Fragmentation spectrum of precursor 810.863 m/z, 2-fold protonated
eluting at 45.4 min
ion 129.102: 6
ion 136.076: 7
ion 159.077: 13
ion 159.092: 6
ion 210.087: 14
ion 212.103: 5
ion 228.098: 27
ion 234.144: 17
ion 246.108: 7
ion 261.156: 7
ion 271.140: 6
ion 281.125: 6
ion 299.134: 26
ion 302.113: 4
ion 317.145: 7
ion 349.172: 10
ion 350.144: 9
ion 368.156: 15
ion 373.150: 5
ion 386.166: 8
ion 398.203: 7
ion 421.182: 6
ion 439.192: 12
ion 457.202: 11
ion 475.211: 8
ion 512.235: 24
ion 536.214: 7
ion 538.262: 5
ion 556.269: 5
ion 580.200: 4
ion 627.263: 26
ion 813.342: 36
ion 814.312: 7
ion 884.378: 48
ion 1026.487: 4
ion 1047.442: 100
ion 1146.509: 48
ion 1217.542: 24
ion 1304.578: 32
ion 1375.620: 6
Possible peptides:
1) ASSASAVYAWDYDSK - 99%
Modifications: none
Elemental formula: C72H101N17O26
Cleavages seen: 12 of 14
Source protein: Pyrroloquinoline quinone-dependent pyranose dehydrogenase beta-propeller domain-containing protein (SMACR_09305, A0A8S8ZWW0)
Residues: 115-129
Observed mass: 1619.711 Da
Explained peaks:
y1-18: 129.102
imm. Y: 136.076
b2: 159.077
imm. W: 159.092
b3-18: 228.098
y2: 234.144
b3: 246.108
b4-18: 299.134
internal-WD: 302.113
b4: 317.145
y3: 349.172
internal-AWD: 373.150
b5-18: 386.166
b6-18: 457.202
b6: 475.211
y4: 512.235
internal-YAWD: 536.214
b7-18: 556.269
internal-WDYD: 580.200
y5: 627.263
y6: 813.342
y7: 884.378
y8: 1047.442
y9: 1146.509
y10: 1217.542
y11: 1304.578
y12: 1375.620

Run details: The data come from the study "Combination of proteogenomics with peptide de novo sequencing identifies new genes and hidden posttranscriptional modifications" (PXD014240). The sample derives from Sordaria macrospora. Recorded for this sample: strain: R19027 (wild type); genotype: wild type; genome: PRJNA391581; material: mycelium; time: 7 days; medium: BMM liquid medium; method: trypsin digestion, pH 8. Proteins were cut into peptides with trypsin.